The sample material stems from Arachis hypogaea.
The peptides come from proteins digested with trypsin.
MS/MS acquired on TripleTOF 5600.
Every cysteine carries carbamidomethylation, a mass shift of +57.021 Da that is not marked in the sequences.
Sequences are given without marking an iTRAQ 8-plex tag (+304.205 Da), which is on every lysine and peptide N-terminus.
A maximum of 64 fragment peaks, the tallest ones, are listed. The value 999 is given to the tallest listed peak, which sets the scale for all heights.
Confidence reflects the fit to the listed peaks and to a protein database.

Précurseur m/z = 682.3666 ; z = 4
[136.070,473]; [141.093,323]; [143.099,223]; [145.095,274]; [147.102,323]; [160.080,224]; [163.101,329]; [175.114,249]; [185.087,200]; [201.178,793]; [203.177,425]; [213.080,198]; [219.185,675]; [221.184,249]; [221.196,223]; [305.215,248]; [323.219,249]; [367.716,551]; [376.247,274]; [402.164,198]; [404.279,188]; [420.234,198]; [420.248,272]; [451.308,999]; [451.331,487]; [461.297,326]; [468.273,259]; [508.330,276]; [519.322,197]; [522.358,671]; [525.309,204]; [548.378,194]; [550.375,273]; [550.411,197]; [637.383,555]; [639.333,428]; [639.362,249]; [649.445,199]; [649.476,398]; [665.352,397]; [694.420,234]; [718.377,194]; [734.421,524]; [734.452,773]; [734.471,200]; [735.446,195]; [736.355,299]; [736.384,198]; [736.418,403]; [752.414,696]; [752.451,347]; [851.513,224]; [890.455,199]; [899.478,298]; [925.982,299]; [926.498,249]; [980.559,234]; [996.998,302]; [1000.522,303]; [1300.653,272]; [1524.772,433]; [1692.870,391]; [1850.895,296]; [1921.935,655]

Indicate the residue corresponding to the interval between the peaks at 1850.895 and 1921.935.
Between the peaks lies a gap of 71.040, matching alanine (A), for which the residue mass is 71.037.

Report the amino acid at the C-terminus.
K (lysine).

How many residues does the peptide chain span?
Peptide length = 22 residues.

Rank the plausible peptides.
YGGGLVEGESRDPASAAAPDAK (0.99)

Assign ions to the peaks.
y4++ 367.716, y1 451.308, b1 468.273, y2 522.358, y3 637.383, b4 639.333, y4 734.421, b5 752.414, b15++ 890.455, b18++ 996.998, y11-NH3 1300.653, b12 1524.772, b14 1692.870, b16 1850.895, b17 1921.935

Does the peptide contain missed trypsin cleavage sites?
Cleavage did not occur after R11; the total is 1.

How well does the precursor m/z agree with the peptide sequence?
Calculation gives m/z 682.3606, hence an error of +8.8 ppm.